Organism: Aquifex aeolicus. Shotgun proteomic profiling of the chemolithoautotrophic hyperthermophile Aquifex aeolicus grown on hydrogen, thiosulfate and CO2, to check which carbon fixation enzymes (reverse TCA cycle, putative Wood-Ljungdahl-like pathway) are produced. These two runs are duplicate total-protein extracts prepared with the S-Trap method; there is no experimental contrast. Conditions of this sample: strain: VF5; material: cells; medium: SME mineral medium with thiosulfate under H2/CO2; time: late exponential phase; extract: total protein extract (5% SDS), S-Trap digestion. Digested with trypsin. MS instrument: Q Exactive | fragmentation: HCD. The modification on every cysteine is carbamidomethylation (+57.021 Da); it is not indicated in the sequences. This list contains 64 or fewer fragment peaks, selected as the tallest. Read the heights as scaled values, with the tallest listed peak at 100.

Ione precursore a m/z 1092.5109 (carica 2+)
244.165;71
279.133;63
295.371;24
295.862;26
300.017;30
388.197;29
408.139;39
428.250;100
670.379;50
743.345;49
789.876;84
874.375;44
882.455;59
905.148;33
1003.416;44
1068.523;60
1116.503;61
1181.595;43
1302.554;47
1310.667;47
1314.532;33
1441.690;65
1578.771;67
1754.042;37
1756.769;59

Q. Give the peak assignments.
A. 244.17 = y2 +PK, 428.25 = y4 +PS, 670.38 = y6 +LE, 882.46 = y8 +PD, 1068.52 = y10 +GE, 1181.60 = y11 +I, 1441.69 = y13 +ME, 789.88 = y14++ +H, 408.14 = b3 +YED, 874.38 = b7, 1003.42 = b8 +E, 1116.50 = b9 +I, 1302.55 = b11 +GE, 1756.77 = b15

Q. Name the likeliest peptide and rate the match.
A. YEDVVHMEIGEPDLEPSPK - confident

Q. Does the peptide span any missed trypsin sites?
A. No missed sites.